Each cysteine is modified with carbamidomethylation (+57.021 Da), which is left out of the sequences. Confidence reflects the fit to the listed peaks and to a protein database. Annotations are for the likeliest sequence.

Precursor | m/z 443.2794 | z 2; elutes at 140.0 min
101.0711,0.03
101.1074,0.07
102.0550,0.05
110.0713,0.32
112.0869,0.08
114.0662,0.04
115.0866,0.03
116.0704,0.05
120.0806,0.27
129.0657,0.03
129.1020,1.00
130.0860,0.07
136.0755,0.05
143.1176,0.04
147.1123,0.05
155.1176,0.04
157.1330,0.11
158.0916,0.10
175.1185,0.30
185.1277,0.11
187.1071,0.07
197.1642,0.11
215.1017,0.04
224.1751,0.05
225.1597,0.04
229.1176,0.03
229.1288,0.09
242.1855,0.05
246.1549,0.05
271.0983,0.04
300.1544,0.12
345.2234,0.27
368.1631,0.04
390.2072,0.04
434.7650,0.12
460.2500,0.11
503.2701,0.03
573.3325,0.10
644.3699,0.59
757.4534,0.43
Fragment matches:
175.1185: y1
246.1549: y2
345.2234: y3
460.2500: y4
573.3325: y5
644.3699: y6
757.4534: y7
242.1855: b2
158.0916: y1-NH3
229.1288: y2-NH3
224.1751: b2-H2O
225.1597: b2-NH3
101.1074: a1
434.7650: precursor-NH3++
157.1330: int LA-CO
185.1277: int LA
187.1071: int DV-CO
215.1017: int DV
229.1176: int ID
300.1544: int AID
112.0869: Imm-R-NH3
ID: KLAIDVAR (very high)
Precursor error: -0.1 ppm; Matched intensity: 56%; Bond coverage: 7 of 7

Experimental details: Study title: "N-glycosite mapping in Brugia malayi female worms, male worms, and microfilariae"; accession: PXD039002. Species sampled: Brugia malayi. Recorded for this sample: material: whole worms; time: adult male; treatment: PNGase F deglycosylation in 18O water; extract: total tryptic peptides (no enrichment). Protease: trypsin. Acquired on Q Exactive.